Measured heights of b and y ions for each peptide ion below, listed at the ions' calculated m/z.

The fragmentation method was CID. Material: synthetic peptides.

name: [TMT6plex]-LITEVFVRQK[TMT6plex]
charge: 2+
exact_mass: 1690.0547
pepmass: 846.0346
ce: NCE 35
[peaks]
1235.731:100% (y8)
1348.815:87% (y9)
686.429:67% (b4)
343.254:60% (b1)
1005.641:58% (y6)
456.338:55% (b2)
906.572:49% (y5)
785.497:47% (b5)
759.504:36% (y4)
376.276:33% (y1)
658.400:33% (b9^2+)
504.334:31% (y2)
660.435:31% (y3)
932.565:29% (b6)
1134.683:29% (y7)
503.324:25% (y6^2+)
1187.735:25% (b8)
1031.634:24% (b7)
557.386:22% (b3)
594.371:16% (b8^2+)
1315.794:16% (b9)
674.911:11% (y9^2+)
618.369:7% (y8^2+)
567.845:2% (y7^2+)

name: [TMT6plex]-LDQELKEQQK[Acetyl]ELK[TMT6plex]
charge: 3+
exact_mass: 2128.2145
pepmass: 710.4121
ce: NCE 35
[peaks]
618.402:100% (y3)
376.276:94% (y1)
820.938:84% (b11^2+)
489.360:83% (y2)
756.417:73% (b10^2+)
788.508:72% (y4)
877.480:72% (b12^2+)
671.364:55% (b9^2+)
916.567:38% (y5)
607.335:33% (b8^2+)
956.561:24% (b6)
1085.604:24% (b7)
1213.663:16% (b8)
458.787:15% (y5^2+)
1044.625:12% (y6)
394.758:11% (y4^2+)
543.306:11% (b7^2+)
1173.668:11% (y7)
478.784:8% (b6^2+)
522.816:7% (y6^2+)
587.337:7% (y7^2+)
1341.721:7% (b9)
586.340:6% (b3)
458.281:3% (b2)
651.385:3% (y8^2+)
893.991:3% (y12^2+)
343.254:2% (b1)
715.382:2% (b4)
772.448:2% (y10^2+)
828.466:2% (b5)
309.705:1% (y3^2+)
836.478:1% (y11^2+)

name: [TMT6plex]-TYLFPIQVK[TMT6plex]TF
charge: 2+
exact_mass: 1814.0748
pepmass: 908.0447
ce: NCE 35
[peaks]
1061.656:100% (y7)
754.434:72% (b4)
742.939:63% (y10^2+)
825.505:60% (b10^2+)
607.365:46% (b3)
1208.724:40% (y8)
774.981:35% (b9^2+)
494.281:25% (b2)
851.519:25% (y5)
624.392:13% (y3)
1321.808:12% (y9)
723.460:11% (y4)
964.603:10% (y6)
1092.629:8% (b7)
1191.698:8% (b8)
1484.871:8% (y10)
331.218:6% (b1)
531.331:2% (y7^2+)
604.866:2% (y8^2+)
661.408:2% (y9^2+)

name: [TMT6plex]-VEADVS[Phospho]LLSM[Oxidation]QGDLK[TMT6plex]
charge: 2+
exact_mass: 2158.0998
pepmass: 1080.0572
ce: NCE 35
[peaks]
1023.496:100% (b7)
644.345:76% (b4)
376.276:74% (y1)
489.360:55% (y2)
1136.580:39% (b8)
743.414:38% (b5)
936.502:33% (y6)
789.467:27% (y5)
910.412:25% (b6)
1249.702:23% (y9)
1670.755:22% (b13)
851.420:21% (y13^2+)
915.942:20% (y14^2+)
1498.706:20% (b11)
458.281:14% (b2)
661.408:14% (y4)
1370.648:14% (b10)
1783.839:13% (b14)
1515.769:12% (y11)
529.318:11% (b3)
758.388:11% (y11^2+)
1223.612:11% (b9)
815.902:10% (y12^2+)
1416.701:10% (y10)
604.387:9% (y3)
1555.728:7% (b12)
568.813:6% (y8^2+)
329.239:5% (b1)
512.271:5% (y7^2+)
625.355:3% (y9^2+)
1630.796:2% (y12)
1701.833:2% (y13)

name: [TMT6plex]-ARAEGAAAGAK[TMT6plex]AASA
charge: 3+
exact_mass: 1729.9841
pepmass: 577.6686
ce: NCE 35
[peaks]
706.922:100% (b11^2+)
428.746:87% (b7^2+)
464.264:87% (b8^2+)
777.959:87% (b13^2+)
804.478:80% (y7)
492.775:73% (b9^2+)
742.441:73% (b12^2+)
329.198:60% (b4^2+)
528.346:53% (b3)
676.419:40% (y5)
393.227:33% (b6^2+)
875.515:33% (y8)
856.484:27% (b7)
747.456:20% (y6)
927.521:20% (b8)
1074.610:20% (y11)
229.158:13% (b2^2+)
301.207:13% (b1)
537.809:13% (y11^2+)
785.447:13% (b6)
177.087:7% (y2)
357.708:7% (b5^2+)
457.308:7% (b2)
657.388:7% (b4)
715.899:7% (y14^2+)
821.475:7% (b14^2+)
946.552:7% (y9)
984.542:7% (b9)

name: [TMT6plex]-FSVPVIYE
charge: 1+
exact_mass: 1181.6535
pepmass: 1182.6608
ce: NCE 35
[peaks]
563.339:100% (b3)
872.544:49% (b6)
759.460:39% (b5)
464.271:37% (b2)
1035.608:16% (b7)
377.239:11% (b1)
620.329:11% (y5)
660.392:6% (b4)
719.397:1% (y6)

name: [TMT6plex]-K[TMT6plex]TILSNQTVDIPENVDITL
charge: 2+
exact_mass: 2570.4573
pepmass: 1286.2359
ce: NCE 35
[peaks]
1672.005:100% (b11)
1558.921:65% (b10)
779.964:57% (b10^2+)
1113.623:56% (b16^2+)
900.467:26% (y8)
1443.894:25% (b9)
836.506:21% (b11^2+)
1170.165:13% (b17^2+)
1006.575:11% (b14^2+)
914.644:10% (b4)
1056.109:10% (b15^2+)
1013.551:9% (y9)
1344.825:9% (b8)
1115.719:8% (b6)
1243.777:8% (b7)
801.560:6% (b3)
587.428:4% (b1)
1001.676:4% (b5)
1220.689:4% (b18^2+)
688.476:3% (b2)
722.450:3% (b9^2+)
949.554:3% (b13^2+)
885.032:2% (b12^2+)
1898.100:2% (b13)

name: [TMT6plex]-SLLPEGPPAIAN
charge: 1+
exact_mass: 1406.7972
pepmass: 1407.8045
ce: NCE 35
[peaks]
1275.751:100% (b11)
1204.714:92% (b10)
865.441:70% (y9)
769.466:56% (b5)
543.370:43% (b3)
826.487:43% (b6)
1091.630:32% (b9)
582.325:16% (y6)
978.525:11% (y10)
430.286:9% (b2)
923.540:8% (b7)
639.346:7% (y7)
640.423:3% (b4)
768.389:2% (y8)
1020.593:1% (b8)

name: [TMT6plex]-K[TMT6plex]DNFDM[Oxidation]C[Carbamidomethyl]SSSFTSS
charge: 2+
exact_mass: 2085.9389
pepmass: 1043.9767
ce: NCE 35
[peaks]
1078.593:100% (b5)
702.294:74% (y7)
947.939:60% (b12^2+)
991.455:50% (b13^2+)
897.416:42% (b11^2+)
823.881:24% (b10^2+)
1009.360:21% (y9)
780.365:15% (b9^2+)
587.428:12% (b1)
963.566:12% (b4)
1385.498:12% (y12)
736.849:10% (b8^2+)
816.498:10% (b3)
1225.629:6% (b6)
862.325:3% (y8)
1472.691:3% (b8)
615.262:2% (y6)
1124.387:2% (y10)
1559.723:2% (b9)
1793.824:2% (b11)
528.230:1% (y5)
1271.455:1% (y11)

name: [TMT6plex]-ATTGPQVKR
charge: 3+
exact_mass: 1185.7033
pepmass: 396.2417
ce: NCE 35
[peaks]
560.324:100% (b4)
314.200:67% (y5^2+)
402.255:46% (b2)
342.711:35% (y6^2+)
530.341:35% (y4)
303.214:32% (y2)
175.119:30% (y1)
503.303:29% (b3)
506.803:24% (b8^2+)
627.394:17% (y5)
443.759:13% (y8^2+)
301.207:10% (b1)
785.435:8% (b6)
201.645:6% (y3^2+)
684.415:6% (y6)
884.504:3% (b7)
265.674:2% (y4^2+)